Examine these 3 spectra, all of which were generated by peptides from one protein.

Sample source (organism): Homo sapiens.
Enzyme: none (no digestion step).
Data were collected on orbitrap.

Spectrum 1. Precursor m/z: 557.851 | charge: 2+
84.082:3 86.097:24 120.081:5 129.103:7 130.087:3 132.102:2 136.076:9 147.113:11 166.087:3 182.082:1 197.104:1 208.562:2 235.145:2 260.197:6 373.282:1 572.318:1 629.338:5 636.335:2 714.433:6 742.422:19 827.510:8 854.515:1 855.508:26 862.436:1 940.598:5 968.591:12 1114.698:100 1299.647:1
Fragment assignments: 147.113 y_1 +K | 260.197 y_2 +L | 373.282 y_3 +L | 572.318 b_6 | 629.338 b_7 +G | 742.422 b_8 +L | 855.508 b_9 +L | 968.591 b_10 +L | 129.103 y_1-18 | 130.087 y_1-17 | 197.104 b_2-17 | 714.433 a_8 | 827.510 a_9 | 940.598 a_10 | 1114.698 parent | 84.082 immonium K-17 | 86.097 immonium L/I
Plausible peptides:
1) GRSSIAGLLLK - 0.99

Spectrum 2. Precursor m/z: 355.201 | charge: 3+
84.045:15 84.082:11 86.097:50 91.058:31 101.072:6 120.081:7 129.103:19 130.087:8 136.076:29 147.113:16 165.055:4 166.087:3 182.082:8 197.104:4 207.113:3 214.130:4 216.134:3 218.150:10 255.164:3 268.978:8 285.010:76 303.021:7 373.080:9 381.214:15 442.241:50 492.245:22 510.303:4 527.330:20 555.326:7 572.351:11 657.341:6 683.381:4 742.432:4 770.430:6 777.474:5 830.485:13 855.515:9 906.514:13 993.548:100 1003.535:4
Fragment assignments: 147.113 y_1 +K | 218.150 y_2 +A | 381.214 y_3 +Y | 214.130 b_2 +GR | 442.241 b_4 +LD | 555.326 b_5 +L | 683.381 b_6 +Q | 129.103 y_1-18 | 130.087 y_1-17 | 492.245 y_4-17 | 197.104 b_2-17 | 527.330 a_5 | 84.045 immonium Q-17 | 84.082 immonium K-17 | 86.097 immonium L/I | 101.072 immonium Q | 136.076 immonium Y
Plausible peptides:
1) GRLDLQYAK - 0.99

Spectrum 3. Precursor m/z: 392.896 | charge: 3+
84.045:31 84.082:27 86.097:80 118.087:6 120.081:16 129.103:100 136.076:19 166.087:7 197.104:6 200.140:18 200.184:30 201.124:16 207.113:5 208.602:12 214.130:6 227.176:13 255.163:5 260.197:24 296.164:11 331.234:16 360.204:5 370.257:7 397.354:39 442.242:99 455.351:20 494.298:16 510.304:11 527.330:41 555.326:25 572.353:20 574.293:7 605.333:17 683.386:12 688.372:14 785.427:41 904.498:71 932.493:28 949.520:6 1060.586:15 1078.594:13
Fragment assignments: 260.197 y_2 +KL | 331.234 y_3 +A | 494.298 y_4 +Y | 214.130 b_2 +GR | 442.242 b_4 +LD | 555.326 b_5 +L | 683.386 b_6 +Q | 605.333 y_5-17 | 197.104 b_2-17 | 527.330 a_5 | 84.045 immonium Q-17 | 84.082 immonium K-17 | 86.097 immonium L/I | 136.076 immonium Y
Plausible peptides:
1) GRLDLQYAKL - 0.99

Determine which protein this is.
Plectin (PLEC, Q15149).